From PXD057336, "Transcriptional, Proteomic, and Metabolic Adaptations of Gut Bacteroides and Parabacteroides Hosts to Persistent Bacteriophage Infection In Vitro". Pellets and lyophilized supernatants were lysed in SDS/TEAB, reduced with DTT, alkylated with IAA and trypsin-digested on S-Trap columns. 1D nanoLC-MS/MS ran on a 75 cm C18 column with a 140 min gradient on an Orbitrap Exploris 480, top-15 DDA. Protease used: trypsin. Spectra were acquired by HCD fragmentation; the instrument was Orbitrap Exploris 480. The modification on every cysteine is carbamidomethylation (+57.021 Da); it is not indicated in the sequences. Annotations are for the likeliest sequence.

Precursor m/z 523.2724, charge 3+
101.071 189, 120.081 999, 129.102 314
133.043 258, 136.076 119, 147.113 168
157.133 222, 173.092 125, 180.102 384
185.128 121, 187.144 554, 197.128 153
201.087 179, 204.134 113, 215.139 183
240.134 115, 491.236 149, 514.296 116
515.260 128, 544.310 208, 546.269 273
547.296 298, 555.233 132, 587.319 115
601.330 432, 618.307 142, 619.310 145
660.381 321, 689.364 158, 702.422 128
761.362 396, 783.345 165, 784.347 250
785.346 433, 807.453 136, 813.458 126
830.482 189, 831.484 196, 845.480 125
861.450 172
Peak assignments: {"147.113": "y(1) +K", "204.134": "y(2) +G", "544.310": "y(6)", "601.330": "y(7) +G", "761.362": "y(8) +C", "547.296": "b(5)", "660.381": "b(6) +L", "807.453": "b(7) +F", "129.102": "y(1)-H2O", "101.071": "immonium Q", "120.081": "immonium F", "133.043": "immonium C(cam)"}
Suggested sequence: IPHAQLFCGPSGVGK
Conf.: 99%
Modified residues: only the fixed ones | Formula: C70H110N20O19S | Precursor mass error: -1.5 ppm | Share of listed intensity explained: 42% | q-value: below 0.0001 | Neutral mass: 1566.795 Da